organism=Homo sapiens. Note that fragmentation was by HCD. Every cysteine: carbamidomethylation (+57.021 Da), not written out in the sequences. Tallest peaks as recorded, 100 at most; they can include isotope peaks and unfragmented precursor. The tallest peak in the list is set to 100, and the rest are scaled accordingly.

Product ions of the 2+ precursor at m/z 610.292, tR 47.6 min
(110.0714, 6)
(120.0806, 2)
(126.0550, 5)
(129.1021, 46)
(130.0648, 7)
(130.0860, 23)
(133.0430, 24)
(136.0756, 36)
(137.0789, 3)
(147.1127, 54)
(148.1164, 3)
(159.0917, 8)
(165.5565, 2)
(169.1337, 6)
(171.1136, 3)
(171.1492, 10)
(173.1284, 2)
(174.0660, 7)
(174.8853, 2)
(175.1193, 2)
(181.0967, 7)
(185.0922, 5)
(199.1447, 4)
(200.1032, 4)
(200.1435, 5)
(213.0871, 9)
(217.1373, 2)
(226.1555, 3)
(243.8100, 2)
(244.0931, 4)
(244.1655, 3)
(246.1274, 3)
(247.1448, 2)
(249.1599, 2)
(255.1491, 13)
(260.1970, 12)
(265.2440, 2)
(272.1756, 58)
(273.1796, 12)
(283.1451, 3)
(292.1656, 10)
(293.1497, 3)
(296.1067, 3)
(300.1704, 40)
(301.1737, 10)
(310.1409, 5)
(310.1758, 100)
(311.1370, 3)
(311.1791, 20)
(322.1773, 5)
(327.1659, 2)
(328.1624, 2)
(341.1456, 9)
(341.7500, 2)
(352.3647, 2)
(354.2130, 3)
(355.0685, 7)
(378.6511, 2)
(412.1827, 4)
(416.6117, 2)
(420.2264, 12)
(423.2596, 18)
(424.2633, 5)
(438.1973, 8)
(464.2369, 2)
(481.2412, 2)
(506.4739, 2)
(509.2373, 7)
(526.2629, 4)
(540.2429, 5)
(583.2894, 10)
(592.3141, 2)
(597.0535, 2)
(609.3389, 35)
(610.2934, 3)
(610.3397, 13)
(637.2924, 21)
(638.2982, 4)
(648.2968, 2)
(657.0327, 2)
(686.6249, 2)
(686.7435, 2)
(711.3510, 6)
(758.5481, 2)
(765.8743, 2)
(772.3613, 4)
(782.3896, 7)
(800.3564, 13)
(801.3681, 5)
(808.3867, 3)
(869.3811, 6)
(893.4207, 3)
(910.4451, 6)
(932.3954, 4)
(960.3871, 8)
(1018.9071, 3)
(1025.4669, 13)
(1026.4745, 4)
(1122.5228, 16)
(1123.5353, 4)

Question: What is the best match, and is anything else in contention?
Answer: PPDQAQYCIK [near certain]

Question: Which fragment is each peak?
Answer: 129.10 y1-H2O, 130.09 y1-NH3, 133.04 immonium C(cam), 136.08 immonium Y, 137.08 immonium Y+i, 147.11 y1, 148.12 y1+i, 260.20 y2, 310.14 b3, 328.16 int. QAQ, 341.15 int. PDQ, 412.18 int. PDQA, 420.23 y3, 438.20 b4, 481.24 a5, 509.24 b5, 540.24 int. PDQAQ, 583.29 y4, 610.29 precursor²⁺, 637.29 b6, 638.30 b6+i, 711.35 y5, 772.36 a7, 782.39 y6, 800.36 b7, 893.42 y7-NH3, 910.45 y7, 932.40 a8, 960.39 b8, 1025.47 y8, 1026.47 y8+i, 1122.52 y9, 1123.54 y9+i

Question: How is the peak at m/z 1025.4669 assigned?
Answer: m/z 1025.4669: y8, the last 8 residues (DQAQYCIK), charge 1+.

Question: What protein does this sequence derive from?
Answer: Alpha-actinin-2 (ACTN2, P35609), residues 855 to 864.

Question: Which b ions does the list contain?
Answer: b3, b4, b5, b6, b7 and b8.